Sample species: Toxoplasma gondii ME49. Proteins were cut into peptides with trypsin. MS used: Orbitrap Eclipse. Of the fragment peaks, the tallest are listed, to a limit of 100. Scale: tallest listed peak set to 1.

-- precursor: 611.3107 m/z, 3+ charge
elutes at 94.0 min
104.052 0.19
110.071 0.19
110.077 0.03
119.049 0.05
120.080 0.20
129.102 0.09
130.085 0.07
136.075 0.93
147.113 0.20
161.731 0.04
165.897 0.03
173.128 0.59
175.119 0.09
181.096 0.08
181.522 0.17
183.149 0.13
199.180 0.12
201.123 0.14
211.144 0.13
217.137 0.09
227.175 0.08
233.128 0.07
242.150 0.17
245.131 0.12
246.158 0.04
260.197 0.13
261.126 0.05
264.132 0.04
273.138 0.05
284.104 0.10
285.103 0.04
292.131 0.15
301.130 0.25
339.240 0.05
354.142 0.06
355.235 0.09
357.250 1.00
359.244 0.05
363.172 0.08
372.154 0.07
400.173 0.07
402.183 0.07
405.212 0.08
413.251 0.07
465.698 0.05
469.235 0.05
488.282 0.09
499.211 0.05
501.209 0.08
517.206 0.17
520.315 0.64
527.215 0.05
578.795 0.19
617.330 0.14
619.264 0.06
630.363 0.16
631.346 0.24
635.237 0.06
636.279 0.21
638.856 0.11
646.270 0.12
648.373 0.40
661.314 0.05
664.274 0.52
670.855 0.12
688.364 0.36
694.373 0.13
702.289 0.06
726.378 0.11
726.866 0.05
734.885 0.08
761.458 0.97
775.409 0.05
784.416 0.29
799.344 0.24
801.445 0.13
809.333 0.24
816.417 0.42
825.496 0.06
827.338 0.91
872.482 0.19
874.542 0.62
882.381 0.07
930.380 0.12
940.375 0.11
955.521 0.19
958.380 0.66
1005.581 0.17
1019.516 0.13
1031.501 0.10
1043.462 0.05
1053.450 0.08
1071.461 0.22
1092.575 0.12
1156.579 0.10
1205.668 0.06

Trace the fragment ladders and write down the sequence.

Neutral mass 1830.910 Da (precursor m/z 611.3107, 3+).

From a start of water plus a proton (19.018), the y ions read from the C-terminal end:
y1 147.113: +128.095 = K
y2 260.197: +113.084 = L/I
y3 357.250: +97.053 = P
y4 520.315: +163.065 = Y
y5 648.373: +128.058 = Q
y6 761.458: +113.085 = L/I
y7 874.542: +113.084 = L/I
y8 1005.581: +131.039 = M
MH+ - last y ion: 826.34 = an unassigned stretch

b series, read from the N-terminus, beginning at a proton (1.007):
b2 301.130: +300.123 = a mass that would fit H + Y, or N + W
b3 402.183: +101.053 = T
b4 517.206: +115.023 = D
b5 664.274: +147.068 = F
b6 827.338: +163.064 = Y
b7 958.380: +131.042 = M
b8 1071.461: +113.081 = L/I

Sequence with mass gaps: {300.123}TDFYMLLQYPLK. Each L may be isoleucine.

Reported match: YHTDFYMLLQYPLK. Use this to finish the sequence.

YH accounts for the 300.123 gap (calc. 300.122).
Calculated mass 1830.901 Da; observed 1830.910 Da.

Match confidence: confident, 99%
Explained peaks: [(147.113, "y1"), (260.197, "y2"), (357.250, "y3"), (520.315, "y4"), (648.373, "y5"), (761.458, "y6"), (874.542, "y7"), (1005.581, "y8"), (301.130, "b2"), (402.183, "b3"), (517.206, "b4"), (664.274, "b5"), (827.338, "b6"), (958.380, "b7"), (1071.461, "b8"), (129.102, "y1-H2O"), (130.085, "y1-NH3"), (339.240, "y3-H2O"), (631.346, "y5-NH3"), (646.270, "b5-H2O"), (809.333, "b6-H2O"), (940.375, "b7-H2O"), (1053.450, "b8-H2O"), (273.138, "a2"), (636.279, "a5"), (799.344, "a6"), (930.380, "a7"), (1043.462, "a8"), (183.149, "internal-PL-CO"), (199.180, "internal-LL-CO"), (211.144, "internal-PL"), (217.137, "internal-ML-CO"), (227.175, "internal-LL"), (233.128, "internal-YP-CO"), (242.150, "internal-LQ"), (245.131, "internal-ML"), (261.126, "internal-YP"), (292.131, "internal-QY"), (354.142, "internal-HTD"), (355.235, "internal-LLQ"), (405.212, "internal-LQY"), (501.209, "internal-HTDF"), (527.215, "internal-TDFY"), (104.052, "imm(M)"), (110.071, "imm(H)"), (120.080, "imm(F)"), (136.075, "imm(Y)")]
Likely co-fragmented peptide: SLYQALHM(ox)ALAEELAR (3+, m/z 611.32): y1 175.119, b2 201.123, y2 246.158, y3 359.244, y4 488.282, y5 617.330, y6 688.364, y7 801.445, y8 872.482, y9 1019.516, b9 1031.501, y10 1156.579